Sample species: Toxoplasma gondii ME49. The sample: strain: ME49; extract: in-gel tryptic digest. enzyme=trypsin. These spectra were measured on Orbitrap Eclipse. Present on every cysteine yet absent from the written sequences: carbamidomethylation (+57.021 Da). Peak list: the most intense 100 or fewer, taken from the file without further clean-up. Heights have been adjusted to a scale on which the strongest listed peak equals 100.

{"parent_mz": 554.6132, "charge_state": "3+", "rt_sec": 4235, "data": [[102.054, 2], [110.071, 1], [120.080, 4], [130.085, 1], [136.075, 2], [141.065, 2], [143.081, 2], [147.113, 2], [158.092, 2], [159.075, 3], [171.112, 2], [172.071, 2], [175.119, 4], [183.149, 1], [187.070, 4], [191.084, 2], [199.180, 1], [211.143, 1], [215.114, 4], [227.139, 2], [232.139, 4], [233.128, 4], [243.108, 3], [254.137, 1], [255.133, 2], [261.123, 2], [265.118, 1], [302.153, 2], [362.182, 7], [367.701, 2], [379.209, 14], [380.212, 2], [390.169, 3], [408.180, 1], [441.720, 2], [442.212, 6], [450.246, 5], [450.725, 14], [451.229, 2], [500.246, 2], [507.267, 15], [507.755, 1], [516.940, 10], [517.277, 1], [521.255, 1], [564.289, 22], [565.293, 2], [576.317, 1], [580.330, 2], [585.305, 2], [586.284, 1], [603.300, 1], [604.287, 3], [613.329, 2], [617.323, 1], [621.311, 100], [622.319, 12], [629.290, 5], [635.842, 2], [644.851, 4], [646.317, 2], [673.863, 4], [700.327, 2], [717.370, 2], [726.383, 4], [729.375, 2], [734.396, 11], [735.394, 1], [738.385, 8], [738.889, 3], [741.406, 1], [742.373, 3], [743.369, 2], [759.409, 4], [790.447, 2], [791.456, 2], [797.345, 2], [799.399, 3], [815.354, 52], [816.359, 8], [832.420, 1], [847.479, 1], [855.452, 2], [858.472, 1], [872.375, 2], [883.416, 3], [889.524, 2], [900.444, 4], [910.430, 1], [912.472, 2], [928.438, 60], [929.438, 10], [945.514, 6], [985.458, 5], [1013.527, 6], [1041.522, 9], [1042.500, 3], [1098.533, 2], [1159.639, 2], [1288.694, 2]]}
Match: GEELRDDLLGGGAFGR
P(correct): 99%
Mods: none; Elemental formula: C70H112N22O25; Monoisotopic mass: 1660.8169 Da; Intensity explained: 74%; Cleavages seen: 14 of 15; From protein: Sin3-associated polypeptide SAP18 (SAP18, S8F3I3); Neutral mass: 1660.818 Da
Assignments:
102.054 → imm(E)
120.080 → imm(F)
158.092 → y1-NH3
159.075 → a2
171.112 → int(LG)
172.071 → int(GGG)
175.119 → y1
187.070 → b2
215.114 → y2-NH3
232.139 → y2
243.108 → int(GGGA)
254.137 → y5(2+)
362.182 → y3-NH3
367.701 → y8(2+)
379.209 → y3
380.212 → y3+i
408.180 → b7(2+)
450.246 → y4
500.246 → int(LRDD)
507.267 → y5
564.289 → y6
565.293 → y6+i
585.305 → b5
604.287 → y7-NH3
617.323 → y12(2+)
621.311 → y7
622.319 → y7+i
673.863 → y13(2+)
700.327 → b6
717.370 → y8-NH3
729.375 → y14-H2O(2+)
734.396 → y8
735.394 → y8+i
738.385 → y14(2+)
738.889 → y14(2+)+i
797.345 → b7-H2O
815.354 → b7
816.359 → b7+i
847.479 → y9
900.444 → a8
910.430 → b8-H2O
928.438 → b8
929.438 → b8+i
1013.527 → a9
1041.522 → b9
1098.533 → b10